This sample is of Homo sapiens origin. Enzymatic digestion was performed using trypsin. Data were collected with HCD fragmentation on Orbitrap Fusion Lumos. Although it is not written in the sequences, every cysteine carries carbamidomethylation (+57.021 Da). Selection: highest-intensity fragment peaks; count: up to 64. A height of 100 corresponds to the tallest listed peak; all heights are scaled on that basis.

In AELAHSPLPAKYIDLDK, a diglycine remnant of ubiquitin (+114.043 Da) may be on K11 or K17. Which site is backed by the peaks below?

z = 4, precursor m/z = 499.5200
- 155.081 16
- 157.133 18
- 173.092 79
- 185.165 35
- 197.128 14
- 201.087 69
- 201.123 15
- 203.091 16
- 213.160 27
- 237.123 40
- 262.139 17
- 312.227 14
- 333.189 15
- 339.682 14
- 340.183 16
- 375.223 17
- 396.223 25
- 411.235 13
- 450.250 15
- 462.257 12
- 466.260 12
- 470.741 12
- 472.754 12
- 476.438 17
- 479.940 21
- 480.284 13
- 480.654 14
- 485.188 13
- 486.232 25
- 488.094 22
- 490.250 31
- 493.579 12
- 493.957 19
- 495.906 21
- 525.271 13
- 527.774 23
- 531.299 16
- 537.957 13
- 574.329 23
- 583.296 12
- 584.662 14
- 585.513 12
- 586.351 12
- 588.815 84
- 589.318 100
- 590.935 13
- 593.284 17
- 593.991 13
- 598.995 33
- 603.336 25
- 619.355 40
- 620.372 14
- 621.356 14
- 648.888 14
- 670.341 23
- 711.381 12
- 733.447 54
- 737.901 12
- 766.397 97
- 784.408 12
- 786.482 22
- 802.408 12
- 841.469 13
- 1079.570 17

The signal assigned to y(4) at 490.250, y(5) at 603.336 and y(6) at 766.397 is compatible with K11 and not with K17. The site is K11: AELAHSPLPAK[GG]YIDLDK.

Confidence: 99%
Peak labels: 173.092 a(2), 201.087 b(2), 262.139 y(2), 375.223 y(3), 411.235 internal PAK[GG], 490.250 y(4), 588.815 y(9)^2+, 589.318 y(9)^2+ 13C, 598.995 y(15)^3+, 603.336 y(5), 766.397 y(6), 802.408 b(14)-NH3^2+, 1079.570 y(8)